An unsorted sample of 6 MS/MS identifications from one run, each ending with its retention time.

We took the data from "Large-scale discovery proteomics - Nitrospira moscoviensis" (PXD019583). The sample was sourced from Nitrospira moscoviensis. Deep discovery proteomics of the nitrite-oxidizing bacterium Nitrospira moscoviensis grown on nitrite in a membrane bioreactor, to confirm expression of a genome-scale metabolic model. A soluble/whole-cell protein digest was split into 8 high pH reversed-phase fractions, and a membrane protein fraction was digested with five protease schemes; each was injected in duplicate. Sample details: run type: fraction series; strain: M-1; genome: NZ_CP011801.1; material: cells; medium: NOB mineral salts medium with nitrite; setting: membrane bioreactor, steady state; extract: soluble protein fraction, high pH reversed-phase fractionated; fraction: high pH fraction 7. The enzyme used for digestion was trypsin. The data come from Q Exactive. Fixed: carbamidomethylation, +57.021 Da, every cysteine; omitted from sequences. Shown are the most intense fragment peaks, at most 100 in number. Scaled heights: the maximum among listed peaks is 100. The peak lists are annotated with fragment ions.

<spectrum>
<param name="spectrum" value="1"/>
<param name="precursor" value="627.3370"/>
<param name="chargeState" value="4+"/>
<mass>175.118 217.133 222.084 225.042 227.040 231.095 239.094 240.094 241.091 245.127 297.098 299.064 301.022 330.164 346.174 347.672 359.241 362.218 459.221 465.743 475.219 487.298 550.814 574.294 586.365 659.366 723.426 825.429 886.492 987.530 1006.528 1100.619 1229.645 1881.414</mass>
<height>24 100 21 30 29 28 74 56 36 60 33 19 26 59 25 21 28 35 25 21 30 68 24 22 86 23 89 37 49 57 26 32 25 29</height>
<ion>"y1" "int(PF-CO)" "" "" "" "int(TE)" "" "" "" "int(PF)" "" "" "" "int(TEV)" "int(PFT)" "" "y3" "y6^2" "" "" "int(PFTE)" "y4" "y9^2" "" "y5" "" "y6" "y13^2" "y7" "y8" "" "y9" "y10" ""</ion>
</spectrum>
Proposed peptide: GIPFTEVLKEYELTYHVQLAR
Match probability: 99%
Could also be: none
Recorded at 96.4 min

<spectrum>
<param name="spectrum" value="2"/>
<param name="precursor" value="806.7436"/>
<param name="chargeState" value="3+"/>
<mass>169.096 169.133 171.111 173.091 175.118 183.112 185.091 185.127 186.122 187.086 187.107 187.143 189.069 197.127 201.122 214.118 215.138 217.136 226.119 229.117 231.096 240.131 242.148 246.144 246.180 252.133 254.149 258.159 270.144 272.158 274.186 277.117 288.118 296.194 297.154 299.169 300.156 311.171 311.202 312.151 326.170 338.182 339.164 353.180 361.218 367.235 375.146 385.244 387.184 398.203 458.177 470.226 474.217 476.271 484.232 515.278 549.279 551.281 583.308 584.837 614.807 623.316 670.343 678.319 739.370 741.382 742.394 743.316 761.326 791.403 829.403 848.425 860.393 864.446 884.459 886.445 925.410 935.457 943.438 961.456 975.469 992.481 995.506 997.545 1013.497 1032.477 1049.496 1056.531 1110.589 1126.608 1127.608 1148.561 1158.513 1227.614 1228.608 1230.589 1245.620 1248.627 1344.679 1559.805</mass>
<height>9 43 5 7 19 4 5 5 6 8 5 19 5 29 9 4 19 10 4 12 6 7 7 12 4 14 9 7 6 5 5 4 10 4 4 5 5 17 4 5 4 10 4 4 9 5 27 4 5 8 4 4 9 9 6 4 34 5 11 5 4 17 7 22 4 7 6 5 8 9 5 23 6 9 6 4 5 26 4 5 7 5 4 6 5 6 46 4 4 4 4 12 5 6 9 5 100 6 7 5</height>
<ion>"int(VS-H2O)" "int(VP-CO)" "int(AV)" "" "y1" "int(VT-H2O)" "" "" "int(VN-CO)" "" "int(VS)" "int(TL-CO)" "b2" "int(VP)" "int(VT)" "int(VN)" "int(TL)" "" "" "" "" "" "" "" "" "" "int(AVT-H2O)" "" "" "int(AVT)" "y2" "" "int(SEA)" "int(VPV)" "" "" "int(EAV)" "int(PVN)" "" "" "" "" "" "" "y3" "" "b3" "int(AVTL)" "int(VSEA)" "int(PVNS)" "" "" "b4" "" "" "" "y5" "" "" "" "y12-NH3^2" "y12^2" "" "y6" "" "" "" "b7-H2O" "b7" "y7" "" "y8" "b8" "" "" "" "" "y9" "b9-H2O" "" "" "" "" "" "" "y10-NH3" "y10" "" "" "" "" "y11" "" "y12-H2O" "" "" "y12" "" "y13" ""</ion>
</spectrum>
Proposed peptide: GMWVSEAVTLVPVNSGLEGMSVR
Match probability: 99%
Could also be: none
Recorded at 100.9 min

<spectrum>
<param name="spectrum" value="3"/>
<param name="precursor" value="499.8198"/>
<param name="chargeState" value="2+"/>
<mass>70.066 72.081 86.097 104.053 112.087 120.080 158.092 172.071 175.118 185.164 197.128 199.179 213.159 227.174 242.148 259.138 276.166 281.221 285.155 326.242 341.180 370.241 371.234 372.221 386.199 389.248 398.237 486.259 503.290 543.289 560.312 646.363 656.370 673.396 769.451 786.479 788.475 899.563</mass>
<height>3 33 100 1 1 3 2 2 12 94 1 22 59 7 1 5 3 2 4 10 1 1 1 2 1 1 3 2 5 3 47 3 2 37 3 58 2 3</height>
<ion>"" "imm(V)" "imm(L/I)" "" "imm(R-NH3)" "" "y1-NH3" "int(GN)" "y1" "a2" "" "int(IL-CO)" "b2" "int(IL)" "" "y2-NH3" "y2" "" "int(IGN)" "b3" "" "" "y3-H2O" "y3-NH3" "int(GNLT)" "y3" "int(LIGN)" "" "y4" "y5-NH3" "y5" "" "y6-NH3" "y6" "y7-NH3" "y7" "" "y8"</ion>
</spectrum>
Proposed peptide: VILIGNLTR
Match probability: 99%
Could also be: none
Recorded at 56.0 min

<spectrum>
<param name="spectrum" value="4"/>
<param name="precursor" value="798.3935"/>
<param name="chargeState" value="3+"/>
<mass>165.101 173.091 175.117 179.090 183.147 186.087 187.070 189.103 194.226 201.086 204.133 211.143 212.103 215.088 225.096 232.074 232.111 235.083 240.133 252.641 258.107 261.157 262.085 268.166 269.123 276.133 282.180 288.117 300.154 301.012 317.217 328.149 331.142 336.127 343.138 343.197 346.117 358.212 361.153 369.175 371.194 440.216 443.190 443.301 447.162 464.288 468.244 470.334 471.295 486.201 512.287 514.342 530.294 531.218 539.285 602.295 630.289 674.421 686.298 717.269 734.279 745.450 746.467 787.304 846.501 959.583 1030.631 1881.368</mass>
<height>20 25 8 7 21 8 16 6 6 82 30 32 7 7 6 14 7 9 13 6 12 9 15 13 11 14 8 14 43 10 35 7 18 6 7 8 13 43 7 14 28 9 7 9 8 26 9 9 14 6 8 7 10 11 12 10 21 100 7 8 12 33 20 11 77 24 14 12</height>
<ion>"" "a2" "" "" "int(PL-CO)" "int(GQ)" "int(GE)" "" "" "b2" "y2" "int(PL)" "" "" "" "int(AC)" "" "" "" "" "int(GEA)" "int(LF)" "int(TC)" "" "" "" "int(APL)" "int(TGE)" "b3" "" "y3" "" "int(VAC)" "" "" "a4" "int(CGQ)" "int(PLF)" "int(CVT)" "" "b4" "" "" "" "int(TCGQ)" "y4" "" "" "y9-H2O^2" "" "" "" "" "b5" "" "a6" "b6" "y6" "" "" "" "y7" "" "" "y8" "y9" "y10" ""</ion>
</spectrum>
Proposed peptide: AEVACVTCGQTGEAITAPLFLGK
Match probability: 99%
Could also be: none
Recorded at 83.5 min

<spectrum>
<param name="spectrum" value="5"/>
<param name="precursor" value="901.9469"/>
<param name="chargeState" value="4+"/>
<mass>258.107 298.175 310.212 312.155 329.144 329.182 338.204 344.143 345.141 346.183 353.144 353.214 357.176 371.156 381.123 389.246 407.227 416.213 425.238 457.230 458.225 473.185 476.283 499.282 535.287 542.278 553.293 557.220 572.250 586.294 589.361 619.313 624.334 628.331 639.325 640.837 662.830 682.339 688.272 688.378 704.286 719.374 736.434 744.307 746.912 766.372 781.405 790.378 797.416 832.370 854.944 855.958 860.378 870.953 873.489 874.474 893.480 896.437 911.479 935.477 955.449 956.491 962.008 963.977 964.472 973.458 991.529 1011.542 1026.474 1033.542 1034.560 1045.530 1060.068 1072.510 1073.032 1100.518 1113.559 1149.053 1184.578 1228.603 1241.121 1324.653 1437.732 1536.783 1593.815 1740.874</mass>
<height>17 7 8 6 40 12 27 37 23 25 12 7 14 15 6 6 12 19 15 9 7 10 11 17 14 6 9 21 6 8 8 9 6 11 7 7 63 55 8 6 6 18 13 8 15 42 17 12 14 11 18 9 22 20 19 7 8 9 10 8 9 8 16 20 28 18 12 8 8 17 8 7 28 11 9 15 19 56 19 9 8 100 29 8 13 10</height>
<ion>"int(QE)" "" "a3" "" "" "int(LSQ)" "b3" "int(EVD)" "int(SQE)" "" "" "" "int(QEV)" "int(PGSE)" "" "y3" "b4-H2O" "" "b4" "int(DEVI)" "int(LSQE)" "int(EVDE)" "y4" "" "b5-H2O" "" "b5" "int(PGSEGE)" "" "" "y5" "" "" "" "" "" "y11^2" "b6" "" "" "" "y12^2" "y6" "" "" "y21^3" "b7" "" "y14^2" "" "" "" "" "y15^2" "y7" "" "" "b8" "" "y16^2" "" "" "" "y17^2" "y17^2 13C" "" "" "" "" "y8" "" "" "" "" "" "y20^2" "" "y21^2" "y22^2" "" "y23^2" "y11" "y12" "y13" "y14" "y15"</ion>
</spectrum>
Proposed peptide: [Gln->pyro-Glu]-QLLSQEVDEVIAPGSEGEFGVLPGHCHFLSTLR
Match probability: 99%
Could also be: none
Recorded at 101.9 min

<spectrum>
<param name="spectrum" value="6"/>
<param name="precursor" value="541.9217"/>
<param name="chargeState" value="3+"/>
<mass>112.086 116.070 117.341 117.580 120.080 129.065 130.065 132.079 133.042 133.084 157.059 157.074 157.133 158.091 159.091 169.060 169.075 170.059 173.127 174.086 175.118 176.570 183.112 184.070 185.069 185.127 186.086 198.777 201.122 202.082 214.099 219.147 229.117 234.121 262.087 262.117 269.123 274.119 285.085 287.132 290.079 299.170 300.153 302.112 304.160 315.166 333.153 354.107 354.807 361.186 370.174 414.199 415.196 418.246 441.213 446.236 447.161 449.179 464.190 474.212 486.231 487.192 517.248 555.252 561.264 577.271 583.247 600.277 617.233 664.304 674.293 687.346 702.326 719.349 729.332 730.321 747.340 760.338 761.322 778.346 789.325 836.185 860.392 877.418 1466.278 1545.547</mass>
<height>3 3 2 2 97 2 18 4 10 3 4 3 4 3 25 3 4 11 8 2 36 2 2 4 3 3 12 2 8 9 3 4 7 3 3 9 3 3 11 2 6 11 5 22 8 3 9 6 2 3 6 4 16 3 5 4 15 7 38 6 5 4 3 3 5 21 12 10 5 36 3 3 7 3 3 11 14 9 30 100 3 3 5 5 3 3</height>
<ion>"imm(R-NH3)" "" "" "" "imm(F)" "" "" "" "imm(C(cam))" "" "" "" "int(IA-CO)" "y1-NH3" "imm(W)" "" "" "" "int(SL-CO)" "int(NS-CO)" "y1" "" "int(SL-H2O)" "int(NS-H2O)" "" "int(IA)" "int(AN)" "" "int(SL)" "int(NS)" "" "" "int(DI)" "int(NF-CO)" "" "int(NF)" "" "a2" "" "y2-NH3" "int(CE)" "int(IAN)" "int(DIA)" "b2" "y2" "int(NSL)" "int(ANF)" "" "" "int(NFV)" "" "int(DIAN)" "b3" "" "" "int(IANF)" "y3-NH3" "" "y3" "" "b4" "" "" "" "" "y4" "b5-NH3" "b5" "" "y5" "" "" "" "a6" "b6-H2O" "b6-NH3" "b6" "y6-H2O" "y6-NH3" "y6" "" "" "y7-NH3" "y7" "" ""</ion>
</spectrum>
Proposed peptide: WDIANFVNSLCER
Match probability: 99%
Could also be: none
Recorded at 101.5 min